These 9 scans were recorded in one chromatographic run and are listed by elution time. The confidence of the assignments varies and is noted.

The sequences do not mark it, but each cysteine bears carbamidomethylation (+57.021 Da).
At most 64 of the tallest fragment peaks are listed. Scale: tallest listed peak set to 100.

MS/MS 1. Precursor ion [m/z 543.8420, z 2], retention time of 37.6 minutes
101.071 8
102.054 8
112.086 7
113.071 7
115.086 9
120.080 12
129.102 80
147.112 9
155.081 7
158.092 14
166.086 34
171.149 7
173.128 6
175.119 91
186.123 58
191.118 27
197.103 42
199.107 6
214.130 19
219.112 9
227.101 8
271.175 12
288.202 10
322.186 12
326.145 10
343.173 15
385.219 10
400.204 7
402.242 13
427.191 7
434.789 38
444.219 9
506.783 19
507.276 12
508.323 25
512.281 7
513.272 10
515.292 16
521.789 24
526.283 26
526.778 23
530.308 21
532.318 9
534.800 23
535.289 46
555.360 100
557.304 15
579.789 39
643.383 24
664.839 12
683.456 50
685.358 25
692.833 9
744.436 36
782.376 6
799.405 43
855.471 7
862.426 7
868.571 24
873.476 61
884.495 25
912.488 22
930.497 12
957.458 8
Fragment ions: 175.119: y(1), 555.360: y(5), 683.456: y(6), 868.571: y(8), 434.789: y(8)++, 508.323: y(9)++, 219.112: b(2), 532.318: b(5), 158.092: y(1)-NH3, 515.292: b(5)-NH3, 191.118: a(2), 112.086: imm R-NH3, 120.080: imm F
Top candidate: AFGKKPLAVR [80%]
Likely interfering peptide: GRETLQNLR, charge 2, m/z 543.80; its peaks: 214.130: b(2), 288.202: y(2), 343.173: b(3), 402.242: y(3), 444.219: b(4), 557.304: b(5), 643.383: y(5), 685.358: b(6), 744.436: y(6), 799.405: b(7), 873.476: y(7), 912.488: b(8)

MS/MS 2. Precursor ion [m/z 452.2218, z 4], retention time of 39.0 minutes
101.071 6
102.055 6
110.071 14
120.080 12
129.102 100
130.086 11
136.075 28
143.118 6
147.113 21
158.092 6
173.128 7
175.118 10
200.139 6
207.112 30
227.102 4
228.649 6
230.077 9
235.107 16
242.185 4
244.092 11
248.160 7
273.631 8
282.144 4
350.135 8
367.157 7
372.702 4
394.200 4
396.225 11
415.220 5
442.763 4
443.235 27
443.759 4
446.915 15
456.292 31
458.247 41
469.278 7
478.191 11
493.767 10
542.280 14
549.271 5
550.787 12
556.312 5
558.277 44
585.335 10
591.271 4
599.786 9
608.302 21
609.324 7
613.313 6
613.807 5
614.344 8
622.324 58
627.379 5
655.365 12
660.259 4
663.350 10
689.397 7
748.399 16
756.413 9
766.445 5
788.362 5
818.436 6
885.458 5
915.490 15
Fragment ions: no assignments
Top candidate: unidentified

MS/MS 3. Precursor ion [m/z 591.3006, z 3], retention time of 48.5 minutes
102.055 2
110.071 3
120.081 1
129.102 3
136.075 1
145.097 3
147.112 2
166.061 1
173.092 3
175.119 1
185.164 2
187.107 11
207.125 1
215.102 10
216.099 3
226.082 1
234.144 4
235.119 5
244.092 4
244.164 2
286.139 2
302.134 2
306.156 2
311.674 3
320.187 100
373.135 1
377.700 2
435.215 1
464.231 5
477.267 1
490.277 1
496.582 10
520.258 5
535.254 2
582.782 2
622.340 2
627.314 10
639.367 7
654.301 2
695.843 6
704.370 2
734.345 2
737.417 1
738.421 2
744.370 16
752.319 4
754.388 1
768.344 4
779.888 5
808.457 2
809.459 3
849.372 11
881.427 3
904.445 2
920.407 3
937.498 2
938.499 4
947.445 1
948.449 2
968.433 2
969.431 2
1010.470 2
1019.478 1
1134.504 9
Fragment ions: no assignments
Top candidate: unassigned

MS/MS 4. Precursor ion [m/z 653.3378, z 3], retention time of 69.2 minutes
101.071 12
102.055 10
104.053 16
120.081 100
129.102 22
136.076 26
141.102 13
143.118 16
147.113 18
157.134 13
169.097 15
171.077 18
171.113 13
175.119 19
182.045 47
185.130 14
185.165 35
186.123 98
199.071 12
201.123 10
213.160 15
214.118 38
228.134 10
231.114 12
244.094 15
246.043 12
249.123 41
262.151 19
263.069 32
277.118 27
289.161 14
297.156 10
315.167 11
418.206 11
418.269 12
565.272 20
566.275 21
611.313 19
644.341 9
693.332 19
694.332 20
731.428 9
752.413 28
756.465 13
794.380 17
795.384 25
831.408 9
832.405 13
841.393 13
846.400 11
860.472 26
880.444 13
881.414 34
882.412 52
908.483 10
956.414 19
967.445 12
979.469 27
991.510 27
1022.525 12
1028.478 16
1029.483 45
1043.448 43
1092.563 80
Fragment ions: no assignments
Top candidate: unassigned
Part of the spectrum fits: NVTMEEAIALSK, charge 2, m/z 653.34; its peaks: 147.113: y(1), 214.118: b(2), 315.167: b(3), 418.269: y(4), 731.428: y(7), 860.472: y(8), 991.510: y(9), 1092.563: y(10)

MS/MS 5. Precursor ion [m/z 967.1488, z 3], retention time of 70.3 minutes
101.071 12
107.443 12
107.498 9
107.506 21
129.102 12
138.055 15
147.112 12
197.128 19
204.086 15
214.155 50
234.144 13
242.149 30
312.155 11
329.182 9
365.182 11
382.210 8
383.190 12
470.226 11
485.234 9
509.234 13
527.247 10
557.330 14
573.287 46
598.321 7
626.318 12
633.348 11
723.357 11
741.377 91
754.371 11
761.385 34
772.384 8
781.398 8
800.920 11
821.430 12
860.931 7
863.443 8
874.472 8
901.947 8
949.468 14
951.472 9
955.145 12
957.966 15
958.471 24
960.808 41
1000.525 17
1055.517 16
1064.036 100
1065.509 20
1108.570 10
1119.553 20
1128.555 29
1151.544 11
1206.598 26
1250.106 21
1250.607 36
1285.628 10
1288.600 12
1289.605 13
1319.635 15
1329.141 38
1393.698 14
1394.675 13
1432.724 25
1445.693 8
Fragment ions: no assignments
Top candidate: no peptide assigned

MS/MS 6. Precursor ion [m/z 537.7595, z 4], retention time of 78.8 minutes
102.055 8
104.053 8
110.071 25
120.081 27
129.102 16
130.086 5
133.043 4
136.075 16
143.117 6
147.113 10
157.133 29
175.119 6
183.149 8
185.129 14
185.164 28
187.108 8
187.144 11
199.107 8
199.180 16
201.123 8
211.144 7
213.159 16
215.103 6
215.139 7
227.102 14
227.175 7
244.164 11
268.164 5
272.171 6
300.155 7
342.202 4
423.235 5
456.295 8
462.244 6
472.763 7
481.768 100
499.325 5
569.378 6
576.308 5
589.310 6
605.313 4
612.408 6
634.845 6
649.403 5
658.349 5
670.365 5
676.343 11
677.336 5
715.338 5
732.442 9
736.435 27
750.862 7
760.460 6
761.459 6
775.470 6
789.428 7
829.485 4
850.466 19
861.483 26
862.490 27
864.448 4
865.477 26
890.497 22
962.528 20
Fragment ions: no assignments
Top candidate: no confident match
Part of the spectrum fits: VIEYLAIPR, charge 2, m/z 537.32; its peaks: 175.119: y(1), 213.159: b(2), 272.171: y(2), 342.202: b(3), 456.295: y(4), 569.378: y(5), 732.442: y(6), 861.483: y(7)

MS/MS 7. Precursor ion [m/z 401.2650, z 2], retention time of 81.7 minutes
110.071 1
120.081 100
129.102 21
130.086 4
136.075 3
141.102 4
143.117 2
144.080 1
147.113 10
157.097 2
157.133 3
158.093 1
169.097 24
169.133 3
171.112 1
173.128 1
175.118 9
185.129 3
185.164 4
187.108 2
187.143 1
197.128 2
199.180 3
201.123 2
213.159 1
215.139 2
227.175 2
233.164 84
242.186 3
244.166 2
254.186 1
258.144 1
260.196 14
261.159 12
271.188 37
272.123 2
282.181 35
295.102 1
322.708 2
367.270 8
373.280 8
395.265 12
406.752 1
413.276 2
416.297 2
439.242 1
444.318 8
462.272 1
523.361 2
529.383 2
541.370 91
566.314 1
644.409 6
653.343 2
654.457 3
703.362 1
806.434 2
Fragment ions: 147.113: y(1), 260.196: y(2), 373.280: y(3), 444.318: y(4), 541.370: y(5), 271.188: y(5)++, 654.457: y(6), 261.159: b(2), 129.102: y(1)-H2O, 130.086: y(1)-NH3, 242.186: y(2)-H2O, 233.164: a(2), 141.102: int PA-CO, 157.133: int AI-CO, 169.097: int PA, 185.129: int AI, 199.180: int IL-CO, 227.175: int IL, 282.181: int LPA, 395.265: int LPAI, 120.081: imm F
Top candidate: FLPAILK [95%]

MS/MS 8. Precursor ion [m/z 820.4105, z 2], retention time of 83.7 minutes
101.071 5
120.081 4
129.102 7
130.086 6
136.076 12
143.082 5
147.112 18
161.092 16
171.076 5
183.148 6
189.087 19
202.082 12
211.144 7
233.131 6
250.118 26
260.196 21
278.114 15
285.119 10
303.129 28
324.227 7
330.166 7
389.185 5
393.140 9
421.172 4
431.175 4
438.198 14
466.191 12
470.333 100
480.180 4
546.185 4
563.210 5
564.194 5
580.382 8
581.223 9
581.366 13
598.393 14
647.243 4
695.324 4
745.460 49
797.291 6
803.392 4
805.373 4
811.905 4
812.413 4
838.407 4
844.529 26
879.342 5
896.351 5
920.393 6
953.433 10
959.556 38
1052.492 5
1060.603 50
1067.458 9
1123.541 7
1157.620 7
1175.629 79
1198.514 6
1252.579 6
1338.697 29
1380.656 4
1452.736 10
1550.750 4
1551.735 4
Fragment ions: no assignments
Top candidate: unidentified
Part of the spectrum fits: TSNYDTDVFQPIIK, charge 2, m/z 820.91; its peaks: 147.112: y(1), 189.087: b(2), 260.196: y(2), 303.129: b(3), 466.191: b(4), 470.333: y(4), 581.223: b(5), 598.393: y(5), 745.460: y(6), 797.291: b(7), 844.529: y(7), 959.556: y(8), 1060.603: y(9), 1175.629: y(10), 1338.697: y(11), 1452.736: y(12)

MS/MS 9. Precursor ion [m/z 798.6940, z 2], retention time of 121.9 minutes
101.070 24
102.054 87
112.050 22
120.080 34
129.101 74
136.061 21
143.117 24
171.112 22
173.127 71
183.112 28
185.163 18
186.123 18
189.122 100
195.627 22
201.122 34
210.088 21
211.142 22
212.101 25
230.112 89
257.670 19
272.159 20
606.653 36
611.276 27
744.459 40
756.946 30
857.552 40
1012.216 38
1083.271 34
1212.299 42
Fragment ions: no assignments
Top candidate: no peptide assigned

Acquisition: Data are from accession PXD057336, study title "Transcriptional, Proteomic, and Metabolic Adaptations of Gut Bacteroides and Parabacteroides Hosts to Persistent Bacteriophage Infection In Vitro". Pellets and lyophilized supernatants were lysed in SDS/TEAB, reduced with DTT, alkylated with IAA and trypsin-digested on S-Trap columns. 1D nanoLC-MS/MS ran on a 75 cm C18 column with a 140 min gradient on an Orbitrap Exploris 480, top-15 DDA. Cleavage enzyme: trypsin. Acquired on Orbitrap Exploris 480 with HCD.